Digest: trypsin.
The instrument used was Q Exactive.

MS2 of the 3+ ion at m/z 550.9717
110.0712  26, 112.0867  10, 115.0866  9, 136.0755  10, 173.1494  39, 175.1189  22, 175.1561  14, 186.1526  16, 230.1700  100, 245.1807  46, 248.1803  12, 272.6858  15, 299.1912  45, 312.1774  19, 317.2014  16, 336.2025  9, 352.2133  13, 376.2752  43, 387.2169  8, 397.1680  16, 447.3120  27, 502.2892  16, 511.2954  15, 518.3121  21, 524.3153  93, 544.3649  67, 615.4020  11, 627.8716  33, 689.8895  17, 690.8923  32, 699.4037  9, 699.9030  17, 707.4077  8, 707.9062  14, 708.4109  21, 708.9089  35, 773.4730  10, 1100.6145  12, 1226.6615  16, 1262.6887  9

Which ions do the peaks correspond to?
y1 = 376.2752, y2 = 447.3120, y3 = 544.3649, y3^2 = 272.6858, y4 = 615.4020, y6 = 773.4730, y10^2 = 627.8716, b1 = 397.1680, p-H3PO4^3 = 518.3121, imm(R-NH3) = 112.0867, whole tag = 230.1700

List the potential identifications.
[TMT6plex]-S[Phospho]PVREGTAPAK[TMT6plex] [99%]

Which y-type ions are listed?
y1, y2, y3, y4, y6 and y10.